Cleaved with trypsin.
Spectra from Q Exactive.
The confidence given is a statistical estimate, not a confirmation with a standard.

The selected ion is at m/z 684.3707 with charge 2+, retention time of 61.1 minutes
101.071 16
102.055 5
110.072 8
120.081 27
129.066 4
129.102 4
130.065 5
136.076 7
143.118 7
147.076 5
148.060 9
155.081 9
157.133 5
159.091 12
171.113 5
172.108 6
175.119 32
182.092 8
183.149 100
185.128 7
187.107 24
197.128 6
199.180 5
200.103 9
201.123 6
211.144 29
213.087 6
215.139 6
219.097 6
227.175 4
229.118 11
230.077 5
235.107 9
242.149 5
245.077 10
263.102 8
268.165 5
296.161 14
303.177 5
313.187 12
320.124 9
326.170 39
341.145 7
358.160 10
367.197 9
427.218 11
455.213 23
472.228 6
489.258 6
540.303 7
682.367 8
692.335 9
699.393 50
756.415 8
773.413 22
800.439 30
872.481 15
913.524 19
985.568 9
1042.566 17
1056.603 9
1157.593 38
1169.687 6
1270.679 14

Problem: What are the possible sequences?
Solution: PLDELTPLWQR (99%)

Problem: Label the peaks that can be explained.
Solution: 175.119 -> y1 +R, 303.177 -> y2 +Q, 489.258 -> y3 +W, 699.393 -> y5 +PL, 800.439 -> y6 +T, 913.524 -> y7 +L, 1042.566 -> y8 +E, 1157.593 -> y9 +D, 1270.679 -> y10 +L, 211.144 -> b2 +PL, 326.170 -> b3 +D, 455.213 -> b4 +E, 472.228 -> y3-NH3, 682.367 -> y5-NH3, 183.149 -> a2, 427.218 -> a4, 197.128 -> int(LT-H2O), 201.123 -> int(LD-CO), 215.139 -> int(LT), 229.118 -> int(LD), 245.077 -> int(DE), 358.160 -> int(LDE), 101.071 -> Imm-Q, 102.055 -> Imm-E, 159.091 -> Imm-W